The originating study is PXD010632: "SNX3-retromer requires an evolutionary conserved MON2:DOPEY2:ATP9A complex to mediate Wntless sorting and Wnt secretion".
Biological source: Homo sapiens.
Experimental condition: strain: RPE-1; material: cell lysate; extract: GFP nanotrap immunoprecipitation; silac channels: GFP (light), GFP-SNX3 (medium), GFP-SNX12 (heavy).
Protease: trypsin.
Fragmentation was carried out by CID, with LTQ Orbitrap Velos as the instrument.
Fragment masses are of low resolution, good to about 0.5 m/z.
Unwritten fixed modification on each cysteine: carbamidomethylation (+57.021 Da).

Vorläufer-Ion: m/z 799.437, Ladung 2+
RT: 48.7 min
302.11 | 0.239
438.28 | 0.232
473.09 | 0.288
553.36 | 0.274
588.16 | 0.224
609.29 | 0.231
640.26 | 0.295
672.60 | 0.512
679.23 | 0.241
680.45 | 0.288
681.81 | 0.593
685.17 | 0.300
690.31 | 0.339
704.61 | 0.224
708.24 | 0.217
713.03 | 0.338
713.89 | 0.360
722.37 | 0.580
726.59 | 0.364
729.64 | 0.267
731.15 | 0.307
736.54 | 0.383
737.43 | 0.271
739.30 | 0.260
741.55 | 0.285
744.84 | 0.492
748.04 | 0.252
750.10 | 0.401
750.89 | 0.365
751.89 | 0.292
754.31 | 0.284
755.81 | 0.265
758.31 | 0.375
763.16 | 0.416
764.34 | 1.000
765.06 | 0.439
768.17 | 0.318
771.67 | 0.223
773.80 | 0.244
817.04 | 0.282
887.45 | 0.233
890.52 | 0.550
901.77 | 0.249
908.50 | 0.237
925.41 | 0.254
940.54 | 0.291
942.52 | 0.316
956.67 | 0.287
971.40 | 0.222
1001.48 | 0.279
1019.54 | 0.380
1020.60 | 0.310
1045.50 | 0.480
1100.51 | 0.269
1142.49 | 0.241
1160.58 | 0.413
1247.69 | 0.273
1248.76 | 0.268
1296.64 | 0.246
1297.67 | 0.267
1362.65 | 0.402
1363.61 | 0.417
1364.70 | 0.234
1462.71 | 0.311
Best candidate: VK[Label:13C(6)15N(2)]DDIESLHDK[Label:13C(6)15N(2)]FK[Label:13C(6)15N(2)] (prob. 99%)
Monoisotopic mass: 1596.8574 Da | Matched intensity: 35% | Bonds covered: 10 of 12 | Organism: Homo sapiens | Observed mass: 1596.859 Da
Assigned peaks:
m/z 302.11: y2
m/z 438.28: y3
m/z 553.36: y4
m/z 681.81: y11++
m/z 690.31: y5
m/z 708.24: b6
m/z 722.37: b12++
m/z 750.10: y12++
m/z 890.52: y7
m/z 908.50: b8
m/z 1001.48: y8-H2O
m/z 1019.54: y8
m/z 1020.60: y8 iso1
m/z 1045.50: b9
m/z 1142.49: b10-H2O
m/z 1160.58: b10
m/z 1247.69: y10
m/z 1248.76: y10 iso1
m/z 1296.64: b11
m/z 1362.65: y11
m/z 1363.61: y11 iso1